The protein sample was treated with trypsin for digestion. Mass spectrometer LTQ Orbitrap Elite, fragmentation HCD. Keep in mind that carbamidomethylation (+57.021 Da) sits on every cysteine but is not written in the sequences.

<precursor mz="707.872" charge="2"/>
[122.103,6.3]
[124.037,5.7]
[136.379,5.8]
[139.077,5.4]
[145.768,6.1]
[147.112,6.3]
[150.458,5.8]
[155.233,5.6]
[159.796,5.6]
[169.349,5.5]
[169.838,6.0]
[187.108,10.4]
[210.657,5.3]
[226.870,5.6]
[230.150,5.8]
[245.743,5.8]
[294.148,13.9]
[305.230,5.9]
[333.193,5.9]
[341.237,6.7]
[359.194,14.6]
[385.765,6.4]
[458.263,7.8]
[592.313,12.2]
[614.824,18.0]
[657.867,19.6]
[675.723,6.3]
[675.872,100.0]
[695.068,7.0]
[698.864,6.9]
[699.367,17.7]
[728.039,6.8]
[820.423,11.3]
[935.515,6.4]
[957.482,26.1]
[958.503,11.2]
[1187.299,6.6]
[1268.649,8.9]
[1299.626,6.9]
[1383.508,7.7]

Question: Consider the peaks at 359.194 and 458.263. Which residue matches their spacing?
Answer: With a residue mass of 99.068, valine (V) matches the gap of 99.069.

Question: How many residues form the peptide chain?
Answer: Number of residues: 12.

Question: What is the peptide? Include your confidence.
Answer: SVTAVHK(+100.02)ANIM(+15.99)K
ID confidence: 99%

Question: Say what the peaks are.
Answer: 675.872 is precursor-CH4SO^2 | 957.482 is y7 | 614.824 is y10^2 | 699.367 is precursor-NH3^2 | 359.194 is b4 | 294.148 is y2 | 592.313 is y5 | 820.423 is y6 | 187.108 is b2 | 1268.649 is b11 | 458.263 is b5 | 698.864 is precursor-H2O^2 | 147.112 is y1 | 230.150 is y2-CH4SO

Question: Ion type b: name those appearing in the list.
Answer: b2, b4, b5 and b11.